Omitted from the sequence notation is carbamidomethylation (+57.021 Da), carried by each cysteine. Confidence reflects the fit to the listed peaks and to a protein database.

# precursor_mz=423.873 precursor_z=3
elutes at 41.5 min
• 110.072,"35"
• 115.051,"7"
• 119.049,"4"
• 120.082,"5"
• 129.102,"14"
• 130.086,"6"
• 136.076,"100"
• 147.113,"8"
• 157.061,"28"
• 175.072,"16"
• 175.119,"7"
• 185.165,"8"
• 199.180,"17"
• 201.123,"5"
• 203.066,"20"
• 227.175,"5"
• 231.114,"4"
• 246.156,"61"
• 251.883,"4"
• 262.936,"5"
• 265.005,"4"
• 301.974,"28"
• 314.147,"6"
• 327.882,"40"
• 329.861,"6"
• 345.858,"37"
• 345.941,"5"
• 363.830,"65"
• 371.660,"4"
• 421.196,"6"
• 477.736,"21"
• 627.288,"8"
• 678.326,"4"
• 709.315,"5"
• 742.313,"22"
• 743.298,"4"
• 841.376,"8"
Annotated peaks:
175.119  y1 +R
246.156  y2 +A
627.288  y5 +HED
314.147  y5^2
742.313  y6 +D
371.660  y6^2
841.376  y7 +V
421.196  y7^2
477.736  y8^2 +L
203.066  b2 +SD
175.072  a2
110.072  immonium H
Sequence: SDILVDHEDAR, 0.99
Modified residues: none; Molecular formula: C52H84N16O21; Theoretical neutral mass: 1268.5997 Da; Explained intensity: 34%; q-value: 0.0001; Precursor neutral mass: 1268.597 Da

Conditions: Taxon: Arabidopsis thaliana. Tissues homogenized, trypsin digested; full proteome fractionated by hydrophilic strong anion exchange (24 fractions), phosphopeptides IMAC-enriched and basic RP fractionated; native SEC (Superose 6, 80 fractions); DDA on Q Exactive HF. Conditions of this sample: strain: Columbia-0; genotype: wild type. The protease here was trypsin. Note that the data were acquired on Q Exactive HF with HCD fragmentation.